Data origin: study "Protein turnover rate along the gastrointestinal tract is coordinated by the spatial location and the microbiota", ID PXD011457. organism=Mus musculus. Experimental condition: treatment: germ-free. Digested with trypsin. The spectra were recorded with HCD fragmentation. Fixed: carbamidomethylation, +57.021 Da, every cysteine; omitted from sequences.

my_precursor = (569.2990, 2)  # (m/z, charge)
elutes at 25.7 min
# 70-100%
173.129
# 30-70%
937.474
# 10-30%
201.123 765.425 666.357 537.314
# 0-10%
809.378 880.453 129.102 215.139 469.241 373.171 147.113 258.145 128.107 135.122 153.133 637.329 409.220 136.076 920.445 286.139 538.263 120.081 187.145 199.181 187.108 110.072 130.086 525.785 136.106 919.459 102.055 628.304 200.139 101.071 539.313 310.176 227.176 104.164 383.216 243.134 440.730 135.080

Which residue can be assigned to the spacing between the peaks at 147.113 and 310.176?
Delta = 163.063; match: tyrosine (Y) (residue mass 163.063).

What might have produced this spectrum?
SLGDVEARYK (confident, 99%)

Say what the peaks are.
147.113 (y(1)); 310.176 (y(2)); 537.314 (y(4)); 666.357 (y(5)); 765.425 (y(6)); 383.216 (y(6)++); 880.453 (y(7)); 440.730 (y(7)++); 937.474 (y(8)); 469.241 (y(8)++); 525.785 (y(9)++); 201.123 (b(2)); 258.145 (b(3)); 373.171 (b(4)); 129.102 (y(1)-H2O); 130.086 (y(1)-NH3); 919.459 (y(8)-H2O); 920.445 (y(8)-NH3); 173.129 (a(2)); 286.139 (internal LGD); 102.055 (imm. E); 136.076 (imm. Y)

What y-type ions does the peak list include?
y1, y2, y4, y5, y6, y7, y8 and y9.

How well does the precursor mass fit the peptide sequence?
From the calculated m/z, 569.2986, an error of +0.8 ppm follows.